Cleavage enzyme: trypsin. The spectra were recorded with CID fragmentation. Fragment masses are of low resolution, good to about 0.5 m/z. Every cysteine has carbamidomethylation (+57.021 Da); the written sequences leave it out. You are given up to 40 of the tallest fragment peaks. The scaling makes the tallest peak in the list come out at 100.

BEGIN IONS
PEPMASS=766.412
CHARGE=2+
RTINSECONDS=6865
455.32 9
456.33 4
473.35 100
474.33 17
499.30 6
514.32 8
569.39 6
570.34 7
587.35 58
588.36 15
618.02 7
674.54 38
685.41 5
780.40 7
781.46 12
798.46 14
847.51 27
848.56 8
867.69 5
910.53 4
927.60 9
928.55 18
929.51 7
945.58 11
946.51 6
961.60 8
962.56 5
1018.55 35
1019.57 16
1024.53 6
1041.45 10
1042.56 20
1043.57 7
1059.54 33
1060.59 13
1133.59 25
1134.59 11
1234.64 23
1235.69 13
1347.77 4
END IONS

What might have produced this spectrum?
1) LALTDGNLFNPQTK, confident, 99%

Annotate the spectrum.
[(455.32, "y4-H2O"), (473.35, "y4"), (474.33, "y4 isotope"), (514.32, "b5"), (569.39, "y5-H2O"), (570.34, "y5-NH3"), (587.35, "y5"), (588.36, "y5 isotope"), (618.02, "y11++"), (674.54, "y12++"), (685.41, "b7"), (780.40, "b8-H2O"), (781.46, "b8-NH3"), (798.46, "b8"), (847.51, "y7"), (848.56, "y7 isotope"), (927.60, "b9-H2O"), (928.55, "b9-NH3"), (929.51, "b9-NH3 isotope"), (945.58, "b9"), (946.51, "b9 isotope"), (961.60, "y8"), (962.56, "y8 isotope"), (1018.55, "y9"), (1019.57, "y9 isotope"), (1042.56, "b10-NH3"), (1043.57, "b10-NH3 isotope"), (1059.54, "b10"), (1060.59, "b10 isotope"), (1133.59, "y10"), (1134.59, "y10 isotope"), (1234.64, "y11"), (1235.69, "y11 isotope"), (1347.77, "y12")]